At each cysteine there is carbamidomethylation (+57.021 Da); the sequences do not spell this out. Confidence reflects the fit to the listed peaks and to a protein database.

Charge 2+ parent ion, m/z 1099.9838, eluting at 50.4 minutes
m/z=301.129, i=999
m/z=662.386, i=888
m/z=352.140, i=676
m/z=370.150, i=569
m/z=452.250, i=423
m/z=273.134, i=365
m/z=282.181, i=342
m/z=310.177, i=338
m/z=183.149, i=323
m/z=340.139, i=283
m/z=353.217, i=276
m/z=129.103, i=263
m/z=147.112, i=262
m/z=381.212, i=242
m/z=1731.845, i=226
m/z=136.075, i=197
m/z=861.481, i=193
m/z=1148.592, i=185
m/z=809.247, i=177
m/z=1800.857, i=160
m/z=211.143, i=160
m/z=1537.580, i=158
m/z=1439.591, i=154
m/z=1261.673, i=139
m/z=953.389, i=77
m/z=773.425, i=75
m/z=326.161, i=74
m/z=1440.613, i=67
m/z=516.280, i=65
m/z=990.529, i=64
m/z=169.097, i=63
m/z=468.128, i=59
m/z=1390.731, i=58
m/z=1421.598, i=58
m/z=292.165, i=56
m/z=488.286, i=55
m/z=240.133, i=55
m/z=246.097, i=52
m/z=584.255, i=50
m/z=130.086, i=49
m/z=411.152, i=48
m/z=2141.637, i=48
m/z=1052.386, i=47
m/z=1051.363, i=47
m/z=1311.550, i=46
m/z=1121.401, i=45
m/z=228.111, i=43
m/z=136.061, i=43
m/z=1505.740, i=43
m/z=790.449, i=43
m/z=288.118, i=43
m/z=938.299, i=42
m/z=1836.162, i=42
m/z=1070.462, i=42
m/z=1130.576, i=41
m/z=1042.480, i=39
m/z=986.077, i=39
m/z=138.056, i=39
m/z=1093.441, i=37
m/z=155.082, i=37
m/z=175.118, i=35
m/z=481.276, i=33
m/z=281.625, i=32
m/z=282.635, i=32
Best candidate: HYS(ph)PEDELSAEAQPIAAYK - 0.99
Modified residues: phosphorylation on S3; Elemental formula: C94H140N23O36P; Explained intensity: 79%; Observed mass: 2197.953 Da
Interpreted peaks:
129.103	y(1)-H2O
130.086	y(1)-NH3
136.075	imm Y
147.112	y(1)
183.149	int(PI-CO)
211.143	int(PI)
273.134	a(2)
282.181	int(PIA)
288.118	int(SAE)
292.165	y(2)-H2O
301.129	b(2)
310.177	y(2)
353.217	int(PIAA)
370.150	b(3)-H3PO4
381.212	y(3)
452.250	y(4)
468.128	b(3)
516.280	int(PIAAY)
584.255	int(PEDEL)
662.386	y(6)
773.425	y(7)-NH3
790.449	y(7)
809.247	b(6)
861.481	y(8)
938.299	b(7)
953.389	b(8)-H3PO4
990.529	y(9)
1051.363	b(8)
1130.576	y(11)-H2O
1148.592	y(11)
1261.673	y(12)
1311.550	b(12)-H3PO4
1390.731	y(13)
1439.591	b(13)-H3PO4
1505.740	y(14)
1537.580	b(13)
1731.845	y(16)
1800.857	y(17)-H3PO4

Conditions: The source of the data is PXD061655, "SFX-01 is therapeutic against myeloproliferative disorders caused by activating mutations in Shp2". The sample was prepared from Mus musculus. Recorded for this sample: material: CD11b+ myeloid bone marrow cells; genotype: Ptpn11 D61G heterozygous; time: 2 h; medium: serum-free medium; extract: TiO2-enriched phosphopeptides. Protease used: trypsin. The spectra were recorded on Q Exactive.